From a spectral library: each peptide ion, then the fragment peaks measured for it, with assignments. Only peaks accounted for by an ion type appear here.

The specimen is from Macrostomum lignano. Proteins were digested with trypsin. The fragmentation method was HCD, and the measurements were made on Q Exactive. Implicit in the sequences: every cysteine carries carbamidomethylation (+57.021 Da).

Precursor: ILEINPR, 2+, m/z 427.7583
102.055  2 "imm(E)"
112.087  2 "imm(R-NH3)"
158.093  4 "y1-NH3+"
175.119  13 "y1+"
199.181  100 "a2+"
215.140  17 "int. LE-CO"
225.123  3 "int. LE-H2O"
227.176  23 "b2+"
228.135  3 "int. IN"
243.134  13 "int. LE"
255.145  45 "y2-NH3+"
272.172  25 "y2+"
356.218  3 "b3+"
369.189  14 "y3-NH3+"
386.215  11 "y3+"
499.299  46 "y4+"
610.330  7 "y5-H2O+"
611.320  3 "y5-NH3+"
628.342  95 "y5+"
741.426  44 "y6+"
How sure: high

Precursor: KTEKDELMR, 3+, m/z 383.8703
102.056  24 "imm(E)"
112.087  19 "imm(R-NH3)"
158.093  21 "y1-NH3+"
175.119  100 "y1+"
210.124  61 "y3++"
235.144  40 "b4-H2O++"
306.159  25 "y2+"
419.244  27 "y3+"
511.252  13 "y8++"
548.286  30 "y4+"
663.314  45 "y5+"
791.408  23 "y6+"
How sure: high